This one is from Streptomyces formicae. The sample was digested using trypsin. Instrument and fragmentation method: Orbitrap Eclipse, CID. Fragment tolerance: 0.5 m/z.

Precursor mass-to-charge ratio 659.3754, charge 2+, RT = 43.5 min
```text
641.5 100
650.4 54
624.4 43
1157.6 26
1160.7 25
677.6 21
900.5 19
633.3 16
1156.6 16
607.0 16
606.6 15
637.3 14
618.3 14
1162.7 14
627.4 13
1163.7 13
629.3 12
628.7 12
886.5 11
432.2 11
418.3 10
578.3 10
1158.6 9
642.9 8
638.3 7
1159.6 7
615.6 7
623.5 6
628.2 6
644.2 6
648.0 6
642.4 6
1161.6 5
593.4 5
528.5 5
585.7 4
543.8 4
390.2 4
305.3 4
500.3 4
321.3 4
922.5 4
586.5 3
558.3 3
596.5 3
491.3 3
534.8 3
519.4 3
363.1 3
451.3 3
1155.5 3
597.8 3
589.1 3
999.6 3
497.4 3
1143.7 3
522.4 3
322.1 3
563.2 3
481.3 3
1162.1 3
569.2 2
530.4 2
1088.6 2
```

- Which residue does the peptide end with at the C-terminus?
  Arginine (R).

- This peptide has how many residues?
  9 amino acid residues.

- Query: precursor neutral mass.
  From (m/z − 1.00728) × 2 we get 1316.736 Da.

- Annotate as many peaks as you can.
  432.2 y4
900.5 y8
418.3 b1 +[+304.2071]-I
519.4 b2 +T
886.5 b5 +HTE
999.6 b6 +I
1143.7 b8 +SG
390.2 a1
491.3 a2
650.4 precursor-H2O^2

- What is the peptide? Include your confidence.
  * [+304.2071]-ITHTEISGR: 99%

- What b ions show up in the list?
  b1, b2, b5, b6 and b8.